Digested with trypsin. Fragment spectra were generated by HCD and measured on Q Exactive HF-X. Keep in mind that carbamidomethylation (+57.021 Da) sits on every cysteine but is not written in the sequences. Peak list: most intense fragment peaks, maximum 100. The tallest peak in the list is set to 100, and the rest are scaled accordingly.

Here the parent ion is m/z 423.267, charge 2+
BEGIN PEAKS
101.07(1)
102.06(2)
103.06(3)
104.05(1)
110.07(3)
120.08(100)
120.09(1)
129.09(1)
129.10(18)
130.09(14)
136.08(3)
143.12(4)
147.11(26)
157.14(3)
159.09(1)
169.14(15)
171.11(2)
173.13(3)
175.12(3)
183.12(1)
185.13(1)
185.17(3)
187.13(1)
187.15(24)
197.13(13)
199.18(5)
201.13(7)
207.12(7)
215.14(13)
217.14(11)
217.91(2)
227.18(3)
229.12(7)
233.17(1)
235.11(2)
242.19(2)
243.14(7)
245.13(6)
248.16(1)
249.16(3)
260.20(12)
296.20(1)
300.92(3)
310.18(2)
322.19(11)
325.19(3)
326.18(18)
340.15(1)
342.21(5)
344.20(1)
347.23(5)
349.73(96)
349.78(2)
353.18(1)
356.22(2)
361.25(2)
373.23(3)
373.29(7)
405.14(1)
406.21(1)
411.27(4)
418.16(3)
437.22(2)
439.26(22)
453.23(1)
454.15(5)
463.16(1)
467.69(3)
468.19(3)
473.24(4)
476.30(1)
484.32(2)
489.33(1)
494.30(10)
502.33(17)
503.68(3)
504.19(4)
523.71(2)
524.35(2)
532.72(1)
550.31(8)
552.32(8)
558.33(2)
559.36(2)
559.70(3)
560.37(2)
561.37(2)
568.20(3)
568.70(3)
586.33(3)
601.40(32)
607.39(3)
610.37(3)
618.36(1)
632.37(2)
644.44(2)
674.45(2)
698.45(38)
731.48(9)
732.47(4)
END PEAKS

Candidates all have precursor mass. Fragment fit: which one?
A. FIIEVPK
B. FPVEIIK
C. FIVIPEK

B
Match counts for b and y ions: 3 for A, 10 for B and 3 for C.

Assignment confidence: secure
Peaks accounted for:
- E immonium, 102.06
- F immonium, 120.08
- y1-H2O, 129.10
- y1-NH3, 130.09
- y1, 147.11
- PV-CO internal, 169.14
- PV internal, 197.13
- II-CO internal, 199.18
- VE-CO internal, 201.13
- EI-CO internal, 215.14
- a2, 217.14
- II internal, 227.18
- VE internal, 229.12
- y2-H2O, 242.19
- EI internal, 243.14
- b2, 245.13
- y2, 260.20
- PVE internal, 326.18
- VEI internal, 342.21
- b3, 344.20
- y6^2, 349.73
- EII internal, 356.22
- y3, 373.29
- PVEI internal, 439.26
- y4-H2O, 484.32
- y4, 502.33
- a5, 558.33
- b5, 586.33
- y5, 601.40
- y6, 698.45